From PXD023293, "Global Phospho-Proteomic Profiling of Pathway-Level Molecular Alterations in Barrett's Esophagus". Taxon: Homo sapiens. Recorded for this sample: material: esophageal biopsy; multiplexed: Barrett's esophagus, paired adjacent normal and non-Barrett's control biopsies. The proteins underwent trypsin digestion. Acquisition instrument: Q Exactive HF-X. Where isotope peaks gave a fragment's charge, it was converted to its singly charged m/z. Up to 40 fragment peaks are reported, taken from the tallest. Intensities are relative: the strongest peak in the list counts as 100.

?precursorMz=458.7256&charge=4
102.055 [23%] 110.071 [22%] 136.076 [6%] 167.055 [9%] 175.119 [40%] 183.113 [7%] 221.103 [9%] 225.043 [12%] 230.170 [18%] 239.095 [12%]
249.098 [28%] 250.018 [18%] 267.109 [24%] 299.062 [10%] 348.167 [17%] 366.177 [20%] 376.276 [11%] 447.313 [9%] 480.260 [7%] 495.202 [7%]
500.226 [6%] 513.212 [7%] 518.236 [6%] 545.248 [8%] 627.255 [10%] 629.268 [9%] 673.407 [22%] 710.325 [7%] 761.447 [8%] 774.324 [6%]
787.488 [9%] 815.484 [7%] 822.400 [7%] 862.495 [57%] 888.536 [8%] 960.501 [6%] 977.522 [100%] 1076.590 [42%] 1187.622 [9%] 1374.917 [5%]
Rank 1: EHVM[+15.9949]NEVDTNK[+229.1629]DR
ID confidence: 99%
Monoisotopic mass: 1830.8733 Da
Explained intensity: 69%
Cleavages seen: 9 of 12
Species: Homo sapiens
Order not fixed by the main ion series: E1-H2, N10-D12
Marked peaks: 102.055 is a1, 110.071 is imm H, 175.119 is y1, 230.170 is cleaved tag, 249.098 is b2-H2O, 267.109 is b2, 348.167 is b3-H2O, 366.177 is b3, 480.260 is y6-H2O^2+, 495.202 is b4-H2O, 513.212 is b4, 627.255 is b5, 761.447 is y4, 862.495 is y5, 960.501 is y6-NH3, 977.522 is y6, 1076.590 is y7, 1187.622 is y8-H2O